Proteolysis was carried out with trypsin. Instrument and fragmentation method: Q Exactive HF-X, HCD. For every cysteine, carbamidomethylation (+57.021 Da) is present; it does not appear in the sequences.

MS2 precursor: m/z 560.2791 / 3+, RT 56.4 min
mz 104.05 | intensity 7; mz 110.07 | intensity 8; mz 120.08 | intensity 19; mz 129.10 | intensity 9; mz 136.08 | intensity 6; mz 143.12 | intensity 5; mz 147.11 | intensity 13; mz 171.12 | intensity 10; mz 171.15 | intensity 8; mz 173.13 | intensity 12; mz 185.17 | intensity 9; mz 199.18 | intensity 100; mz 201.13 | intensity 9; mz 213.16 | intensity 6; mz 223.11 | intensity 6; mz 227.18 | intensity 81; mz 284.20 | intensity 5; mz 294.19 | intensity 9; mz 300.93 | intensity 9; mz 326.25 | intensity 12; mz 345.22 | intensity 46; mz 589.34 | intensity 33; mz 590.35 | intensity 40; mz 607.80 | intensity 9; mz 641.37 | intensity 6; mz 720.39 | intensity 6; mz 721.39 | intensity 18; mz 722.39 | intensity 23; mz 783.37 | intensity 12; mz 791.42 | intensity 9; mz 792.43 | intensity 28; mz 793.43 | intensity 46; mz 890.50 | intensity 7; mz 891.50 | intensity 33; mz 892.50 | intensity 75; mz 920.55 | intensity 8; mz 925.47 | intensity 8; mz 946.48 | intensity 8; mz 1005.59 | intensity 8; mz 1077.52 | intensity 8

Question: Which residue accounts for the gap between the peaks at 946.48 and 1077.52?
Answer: Gap of 131.04 observed, consistent with residue mass 131.04 for methionine (M).

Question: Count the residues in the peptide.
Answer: Residues: 14.

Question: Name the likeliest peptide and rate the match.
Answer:
1) ISYTHMMSSFSLFK (prob. 0.99)

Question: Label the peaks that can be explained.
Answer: imm M at 104.05, imm H at 110.07, imm F at 120.08, y1-H2O at 129.10, imm Y at 136.08, y1 at 147.11, a2 at 173.13, b2 at 201.13, y2 at 294.19, y10++ at 607.80, y5 at 641.37, y13++ at 783.37, y8 at 946.48, y9 at 1077.52
Further peaks fit a co-eluting peptide: LLVAMPFPTK (2+), giving b2 at 227.18, b3 at 326.25, y3 at 345.22, y5 at 589.34, y6 at 720.39, y7 at 791.42, y8 at 890.50